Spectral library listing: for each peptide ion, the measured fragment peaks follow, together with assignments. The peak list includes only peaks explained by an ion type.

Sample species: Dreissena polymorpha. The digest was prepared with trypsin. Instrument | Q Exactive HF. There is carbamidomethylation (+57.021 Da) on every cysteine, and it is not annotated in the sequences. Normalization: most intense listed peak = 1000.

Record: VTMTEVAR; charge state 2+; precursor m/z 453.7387
72.081  1000 <immonium V>,
74.061  102 <immonium T>,
84.045  119 <immonium E-18>,
104.053  354 <immonium M>,
158.092  31 <y1-17>,
173.128  509 <a2>,
175.119  390 <y1>,
183.113  130 <b2-18>,
201.123  272 <b2>,
205.100  181 <int TM-28>,
229.129  35 <y2-17>,
231.097  31 <int TE>,
233.095  60 <int TM>,
246.155  70 <y2>,
314.153  22 <b3-18>,
328.197  23 <y3-17>,
344.126  23 <int MTE-18>,
345.225  174 <y3>,
362.138  59 <int MTE>,
395.200  20 <y7-18(2+)>,
433.212  27 <b4>,
474.266  179 <y4>,
575.314  531 <y5>,
688.342  63 <y6-18>,
706.354  620 <y6>,
807.402  177 <y7>
Match confidence: confident, 99%

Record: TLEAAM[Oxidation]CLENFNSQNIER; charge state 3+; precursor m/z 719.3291
175.119  578 <y1>,
187.144  1000 <a2>,
215.138  488 <b2>,
304.164  180 <y2>,
531.286  183 <y4>,
746.381  424 <y6>,
842.396  404 <y7-18>,
843.402  495 <y7-17>,
860.420  548 <y7>,
1007.491  192 <y8>,
1121.539  203 <y9>,
1250.571  151 <y10>
Match confidence: confident, 99%

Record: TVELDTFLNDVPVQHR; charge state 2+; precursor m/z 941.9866
173.129  508 <a2>,
175.119  223 <y1>,
197.129  62 <int VP>,
201.124  413 <b2>,
217.082  44 <int DT>,
229.118  71 <int VE>,
249.123  51 <int TF>,
330.166  369 <b3>,
340.152  88 <int ELD-18>,
358.161  62 <int ELD>,
440.239  93 <y3>,
443.249  41 <b4>,
539.299  47 <y4>,
540.272  46 <b5-18>,
558.275  52 <b5>,
619.335  95 <y5-17>,
636.358  1000 <y5>,
641.320  77 <b6-18>,
659.327  49 <b6>,
735.432  522 <y6>,
788.374  67 <b7-18>,
850.454  175 <y7>,
947.456  54 <y8-17>,
964.497  483 <y8>,
1060.544  45 <y9-17>,
1077.584  453 <y9>,
1224.646  294 <y10>,
1308.663  39 <y11-17>,
1325.696  238 <y11>,
1423.705  52 <y12-17>,
1440.721  236 <y12>,
1553.823  100 <y13>,
1682.836  68 <y14>
Match confidence: confident, 99%